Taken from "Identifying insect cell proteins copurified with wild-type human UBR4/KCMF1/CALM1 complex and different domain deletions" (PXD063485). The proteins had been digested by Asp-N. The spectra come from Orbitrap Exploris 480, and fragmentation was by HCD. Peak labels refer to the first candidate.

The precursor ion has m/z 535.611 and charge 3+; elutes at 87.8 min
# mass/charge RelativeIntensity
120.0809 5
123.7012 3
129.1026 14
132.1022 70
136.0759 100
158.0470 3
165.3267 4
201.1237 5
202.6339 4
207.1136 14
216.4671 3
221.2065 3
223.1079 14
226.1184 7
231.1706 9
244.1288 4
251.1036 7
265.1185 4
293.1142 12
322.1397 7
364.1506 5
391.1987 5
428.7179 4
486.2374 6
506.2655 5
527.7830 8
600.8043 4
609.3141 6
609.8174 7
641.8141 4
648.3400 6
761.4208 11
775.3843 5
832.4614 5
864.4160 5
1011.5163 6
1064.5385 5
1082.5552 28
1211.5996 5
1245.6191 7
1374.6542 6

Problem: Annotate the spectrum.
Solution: immonium F = 120.08; y1 = 132.10; immonium Y = 136.08; int IS = 201.12; int SY-CO = 223.11; b2-H2O = 226.12; y2 = 231.17; b2 = 244.13; int SY = 251.10; int YE-CO = 265.12; int YE = 293.11; int SYA = 322.14; int AYE = 364.15; b3 = 391.20; b8++ = 506.27; b5 = 648.34; b6 = 761.42; b8 = 1011.52; b9-H2O = 1064.54; b9 = 1082.56; b10 = 1245.62; b11 = 1374.65

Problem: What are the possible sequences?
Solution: DKFKEISYAYEVL
Confidence: 98%

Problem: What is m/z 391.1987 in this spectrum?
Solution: The peak at m/z 391.1987 comes from b3, that is, the first 3 residues (DKF), charge 1+.

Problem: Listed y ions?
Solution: y1 and y2.